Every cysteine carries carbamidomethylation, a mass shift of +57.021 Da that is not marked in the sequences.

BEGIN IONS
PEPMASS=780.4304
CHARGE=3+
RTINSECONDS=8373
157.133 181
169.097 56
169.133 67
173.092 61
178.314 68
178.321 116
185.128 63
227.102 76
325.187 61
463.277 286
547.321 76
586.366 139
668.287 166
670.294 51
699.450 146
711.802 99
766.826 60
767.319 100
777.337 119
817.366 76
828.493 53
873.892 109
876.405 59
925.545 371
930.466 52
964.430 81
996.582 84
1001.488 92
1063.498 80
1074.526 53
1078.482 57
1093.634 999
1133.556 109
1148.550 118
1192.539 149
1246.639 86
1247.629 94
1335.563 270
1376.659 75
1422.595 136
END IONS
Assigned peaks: 1093.634 y11, 925.545 y9, 463.277 y9^2+, 157.133 int. LA-CO, 699.450 y7, 586.366 y6, 1133.556 b12, 1246.639 b13, 996.582 y10, 547.321 y11^2+, 227.102 int. PE, 185.128 int. LA, 173.092 b2, 325.187 int. NIP, 169.097 int. PA, 828.493 y8, 930.466 b10-H2O
Candidate: TAVGSFQGSLANIPAPELGAAVIR
Certainty: 90%
Modifications: none | Calculated mass: 2338.2645 Da | Intensity explained: 56% | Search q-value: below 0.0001 | Neutral mass: 2338.269 Da | Residues the ladder does not order: T1-A2, V3-N12, G19-R24

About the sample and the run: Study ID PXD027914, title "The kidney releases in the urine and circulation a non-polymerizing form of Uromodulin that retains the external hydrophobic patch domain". Experimental condition: organism: Homo sapiens; method: Orbitrap Fusion Lumos, trypsin digest, EThcD. Peptides were generated by digestion with trypsin. Peptide fragmentation: HCD.